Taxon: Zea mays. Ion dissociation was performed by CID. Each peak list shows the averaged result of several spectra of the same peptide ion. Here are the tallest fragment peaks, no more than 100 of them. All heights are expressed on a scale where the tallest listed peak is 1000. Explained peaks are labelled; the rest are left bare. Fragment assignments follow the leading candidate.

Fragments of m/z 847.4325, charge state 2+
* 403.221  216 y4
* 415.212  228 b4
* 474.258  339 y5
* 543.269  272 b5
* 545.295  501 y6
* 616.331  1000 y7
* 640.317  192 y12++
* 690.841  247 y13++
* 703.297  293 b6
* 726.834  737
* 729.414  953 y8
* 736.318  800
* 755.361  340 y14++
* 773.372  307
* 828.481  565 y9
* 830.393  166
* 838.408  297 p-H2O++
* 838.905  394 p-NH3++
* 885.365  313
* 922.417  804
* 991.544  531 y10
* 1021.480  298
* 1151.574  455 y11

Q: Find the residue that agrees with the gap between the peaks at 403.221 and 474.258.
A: The residue matching the gap of 71.037 is alanine (A), residue mass 71.037.

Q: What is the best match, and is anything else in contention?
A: AIETQC[Carbamidomethyl]YVIAAAQAGK
Certainty: 0.99

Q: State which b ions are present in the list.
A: b4, b5 and b6.

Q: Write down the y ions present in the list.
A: y4, y5, y6, y7, y8, y9, y10, y11, y12, y13 and y14.